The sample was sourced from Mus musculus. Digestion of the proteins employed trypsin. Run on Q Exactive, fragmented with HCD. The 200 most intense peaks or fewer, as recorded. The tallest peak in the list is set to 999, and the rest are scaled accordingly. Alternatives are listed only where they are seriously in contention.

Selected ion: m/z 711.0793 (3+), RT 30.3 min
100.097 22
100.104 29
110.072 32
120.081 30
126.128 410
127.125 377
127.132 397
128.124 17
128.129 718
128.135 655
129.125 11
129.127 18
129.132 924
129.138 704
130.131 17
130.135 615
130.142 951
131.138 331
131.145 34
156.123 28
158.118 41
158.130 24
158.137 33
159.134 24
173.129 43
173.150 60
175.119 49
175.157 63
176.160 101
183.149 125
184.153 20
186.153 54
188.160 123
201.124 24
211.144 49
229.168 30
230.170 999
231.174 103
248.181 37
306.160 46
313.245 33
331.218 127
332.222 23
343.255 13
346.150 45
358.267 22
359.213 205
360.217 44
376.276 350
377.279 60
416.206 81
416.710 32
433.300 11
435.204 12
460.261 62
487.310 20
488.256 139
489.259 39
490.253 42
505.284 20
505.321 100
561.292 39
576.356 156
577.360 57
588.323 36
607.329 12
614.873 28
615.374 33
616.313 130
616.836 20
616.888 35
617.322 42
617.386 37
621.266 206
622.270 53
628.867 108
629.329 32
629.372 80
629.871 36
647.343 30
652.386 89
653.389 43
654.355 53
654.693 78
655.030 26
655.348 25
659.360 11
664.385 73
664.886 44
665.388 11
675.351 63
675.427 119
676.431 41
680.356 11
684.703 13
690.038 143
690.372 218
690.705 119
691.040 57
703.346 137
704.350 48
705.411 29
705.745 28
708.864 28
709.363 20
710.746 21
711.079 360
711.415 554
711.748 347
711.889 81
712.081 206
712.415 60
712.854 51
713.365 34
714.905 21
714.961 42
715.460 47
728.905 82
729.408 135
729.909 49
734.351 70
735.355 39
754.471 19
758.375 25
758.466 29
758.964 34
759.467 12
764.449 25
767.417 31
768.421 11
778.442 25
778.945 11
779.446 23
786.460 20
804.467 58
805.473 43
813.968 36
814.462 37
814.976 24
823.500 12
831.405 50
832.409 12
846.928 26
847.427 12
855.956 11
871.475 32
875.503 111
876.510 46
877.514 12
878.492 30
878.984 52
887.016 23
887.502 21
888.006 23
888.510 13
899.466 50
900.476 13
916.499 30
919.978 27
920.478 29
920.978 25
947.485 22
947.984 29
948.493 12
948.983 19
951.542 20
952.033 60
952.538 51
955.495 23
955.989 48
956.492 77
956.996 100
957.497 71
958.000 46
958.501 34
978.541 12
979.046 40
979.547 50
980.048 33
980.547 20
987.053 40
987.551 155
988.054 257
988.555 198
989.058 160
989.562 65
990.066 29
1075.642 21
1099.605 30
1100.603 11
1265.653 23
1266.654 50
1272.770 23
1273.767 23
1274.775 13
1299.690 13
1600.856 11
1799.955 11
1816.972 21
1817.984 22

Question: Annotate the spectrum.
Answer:
376.276: y1 +K[TMT6plex]
505.321: y2 +E
576.356: y3 +A
675.427: y4 +V
804.467: y5 +E
875.503: y6 +A
616.888: y7++ +K[TMT6plex]
758.466: y10++ +SPV
887.016: y12++ +EQ
359.213: b1 +[TMT6plex]-E
488.256: b2 +E
616.313: b3 +Q
703.346: b4 +S
899.466: b6 +PV
628.867: b7++ +K[TMT6plex]
664.385: b8++ +A
728.905: b9++ +E
778.442: b10++ +V
813.968: b11++ +A
358.267: y1-H2O
487.310: y2-H2O
786.460: y5-H2O
331.218: a1
460.261: a2
588.323: a3
675.351: a4
871.475: a6
705.411: prec-NH3+++
711.079: prec+++
754.471: internal-PVK[TMT6plex]AE
230.170: cleaved tag
126.128: tag reporter
127.125: tag reporter
127.132: tag reporter
128.124: tag reporter
128.129: tag reporter
128.135: tag reporter
129.125: tag reporter
129.127: tag reporter
129.132: tag reporter
129.138: tag reporter
130.131: tag reporter
130.135: tag reporter
130.142: tag reporter
131.138: tag reporter
131.145: tag reporter
231.174: cleaved tag iso1
332.222: a1 iso1
360.217: b1 iso1
377.279: y1 iso1
489.259: b2 iso1
577.360: y3 iso1
617.322: b3 iso1
617.386: y7++ iso1
629.372: b7++ iso1
629.871: b7++ iso2
664.886: b8++ iso1
665.388: b8++ iso2
676.431: y4 iso1
704.350: b4 iso1
705.745: prec-NH3+++ iso1
711.415: prec+++ iso1
711.748: prec+++ iso2
712.081: prec+++ iso3
729.408: b9++ iso1
729.909: b9++ iso2
758.964: y10++ iso1
759.467: y10++ iso2
778.945: b10++ iso1
805.473: y5 iso1
876.510: y6 iso1
877.514: y6 iso2
900.476: b6 iso1

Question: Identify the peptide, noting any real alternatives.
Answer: [TMT6plex]-EEQSPVK[TMT6plex]AEVAEK[TMT6plex]
Match confidence: secure, 99%

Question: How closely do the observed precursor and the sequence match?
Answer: From the calculated m/z, 711.0786, an error of +0.9 ppm follows.

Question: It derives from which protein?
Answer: Microtubule-associated protein 1B (Map1b, P14873), residues 611 to 623.

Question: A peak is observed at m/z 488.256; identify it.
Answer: Ion: b2. m/z: 488.256. Corresponds to the first 2 residues (EE), charge 1+.